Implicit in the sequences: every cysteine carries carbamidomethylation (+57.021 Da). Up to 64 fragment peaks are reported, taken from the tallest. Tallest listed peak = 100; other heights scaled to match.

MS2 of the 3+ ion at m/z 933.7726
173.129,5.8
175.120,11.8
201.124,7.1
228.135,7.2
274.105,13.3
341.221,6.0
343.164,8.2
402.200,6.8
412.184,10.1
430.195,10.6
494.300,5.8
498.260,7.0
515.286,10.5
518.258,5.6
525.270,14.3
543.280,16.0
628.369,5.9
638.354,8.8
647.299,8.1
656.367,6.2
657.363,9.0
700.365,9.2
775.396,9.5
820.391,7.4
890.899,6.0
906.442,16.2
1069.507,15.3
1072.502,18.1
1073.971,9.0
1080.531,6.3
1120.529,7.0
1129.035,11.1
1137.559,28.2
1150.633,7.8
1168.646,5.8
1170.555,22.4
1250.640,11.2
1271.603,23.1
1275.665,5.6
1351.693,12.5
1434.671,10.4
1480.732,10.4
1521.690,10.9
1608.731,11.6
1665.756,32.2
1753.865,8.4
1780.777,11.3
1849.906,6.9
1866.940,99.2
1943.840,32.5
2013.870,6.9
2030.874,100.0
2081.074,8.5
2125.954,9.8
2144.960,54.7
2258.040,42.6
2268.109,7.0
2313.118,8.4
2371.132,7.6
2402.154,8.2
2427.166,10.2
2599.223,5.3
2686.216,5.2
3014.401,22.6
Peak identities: a2 = 173.129; y1 = 175.120; b2 = 201.124; internal-GGL = 228.135; internal-GGLL = 341.221; internal-DGGL = 343.164; a5 = 402.200; b5-H2O = 412.184; b5 = 430.195; a6 = 515.286; y4 = 518.258; b6-H2O = 525.270; b6 = 543.280; a7 = 628.369; b7-H2O = 638.354; y5 = 647.299; b7 = 656.367; y6 = 775.396; y15^2 = 890.899; y7 = 906.442; y8 = 1069.507; y19-NH3^2 = 1120.529; y19^2 = 1129.035; y9 = 1170.555; y10 = 1271.603; y11 = 1434.671; y12 = 1521.690; y13 = 1608.731; y14 = 1665.756; y15 = 1780.777; y16 = 1943.840; y17-NH3 = 2013.870; y17 = 2030.874; y18-H2O = 2125.954; y21 = 2427.166; y23 = 2599.223; y24 = 2686.216
Likeliest peptide: LSDGGLLLSYDGSSYTTYMKEEVDR
Confidence: 99%
Mods: none; Formula: C121H187N29O45S; Explained intensity: 53%; Cleavages seen: 21 of 24; Source protein: Acetyl-CoA carboxylase 1 (ACACA, Q13085); Organism: Homo sapiens; Order not shown by the fragments: D3-G4, E22-D24

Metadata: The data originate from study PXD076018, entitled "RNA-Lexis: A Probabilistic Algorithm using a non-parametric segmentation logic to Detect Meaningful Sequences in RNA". Organism: Homo sapiens. Protein digestion was performed with trypsin. Instrument used: Orbitrap Exploris 480. Where isotope peaks gave a fragment's charge, it was converted to its singly charged m/z.